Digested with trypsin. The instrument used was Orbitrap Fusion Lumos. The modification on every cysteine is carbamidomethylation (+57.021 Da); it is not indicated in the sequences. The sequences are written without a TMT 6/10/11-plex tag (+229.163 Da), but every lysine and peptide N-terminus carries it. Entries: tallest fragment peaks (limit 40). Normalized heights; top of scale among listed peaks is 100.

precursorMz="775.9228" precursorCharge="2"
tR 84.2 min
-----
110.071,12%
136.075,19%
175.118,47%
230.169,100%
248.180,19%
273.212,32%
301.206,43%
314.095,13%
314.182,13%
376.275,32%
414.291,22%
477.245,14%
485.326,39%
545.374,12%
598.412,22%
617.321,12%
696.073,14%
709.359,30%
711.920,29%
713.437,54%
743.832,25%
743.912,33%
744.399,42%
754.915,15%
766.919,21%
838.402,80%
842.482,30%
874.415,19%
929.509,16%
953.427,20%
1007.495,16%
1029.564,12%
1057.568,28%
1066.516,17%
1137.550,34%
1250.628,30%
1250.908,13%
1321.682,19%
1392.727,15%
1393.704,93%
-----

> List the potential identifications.
ALALDESQYGVR
Confidence in the match: 99%

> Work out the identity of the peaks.
136.08  imm. Y
175.12  y1
230.17  intact tag
273.21  a1
301.21  b1
314.18  y3-NH3
414.29  b2
477.25  y4-NH3
485.33  b3
598.41  b4
709.36  y6
713.44  b5
766.92  prec-H2O²⁺
838.40  y7
842.48  b6
929.51  b7
953.43  y8
1057.57  b8
1066.52  y9
1137.55  y10
1250.63  y11

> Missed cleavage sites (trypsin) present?
Count: 0.

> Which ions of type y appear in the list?
y1, y6, y7, y8, y9, y10 and y11.

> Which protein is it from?
Hydroxysteroid 17-beta dehydrogenase 14 (HSD17B14, A0ABI8AA75), residues 154 to 165.

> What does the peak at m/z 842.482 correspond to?
m/z 842.482, ion b6, the first 6 residues (ALALDE), charge 1+.